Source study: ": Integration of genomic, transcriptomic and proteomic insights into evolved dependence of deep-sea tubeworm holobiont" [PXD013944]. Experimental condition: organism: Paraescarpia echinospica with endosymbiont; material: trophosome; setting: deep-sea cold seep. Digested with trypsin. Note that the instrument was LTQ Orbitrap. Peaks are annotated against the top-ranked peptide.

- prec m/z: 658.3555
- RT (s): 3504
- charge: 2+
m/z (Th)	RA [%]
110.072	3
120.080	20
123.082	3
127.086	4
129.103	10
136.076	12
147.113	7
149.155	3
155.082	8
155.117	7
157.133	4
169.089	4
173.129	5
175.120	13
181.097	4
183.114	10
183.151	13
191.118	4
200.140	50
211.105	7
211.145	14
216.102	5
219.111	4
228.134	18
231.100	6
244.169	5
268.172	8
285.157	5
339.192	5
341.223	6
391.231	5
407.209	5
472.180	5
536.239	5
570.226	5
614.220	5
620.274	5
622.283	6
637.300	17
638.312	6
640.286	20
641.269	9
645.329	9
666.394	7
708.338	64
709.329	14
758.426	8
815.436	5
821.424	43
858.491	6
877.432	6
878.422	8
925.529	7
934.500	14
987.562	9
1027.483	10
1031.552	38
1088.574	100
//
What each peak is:
175.120,y1 +R
407.209,y3 +MT
637.300,y5 +TE
708.338,y6 +A
821.424,y7 +I
934.500,y8 +L
1031.552,y9 +P
1088.574,y10 +G
228.134,b2 +NI
285.157,b3 +G
620.274,y5-NH3
211.105,b2-NH3
200.140,a2
127.086,internal-GP-CO
155.082,internal-GP
183.151,internal-PL-CO
211.145,internal-PL
231.100,internal-TE
Proposed peptide: NIGPLIATEMTR - 99%
Mods: none
Calculated monoisotopic mass: 1314.6966 Da
Matched intensity: 60%
Bonds covered: 8 of 11
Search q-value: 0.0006
Measured neutral mass: 1314.696 Da
Residues the ladder does not order: N1-I2, T8-E9, M10-T11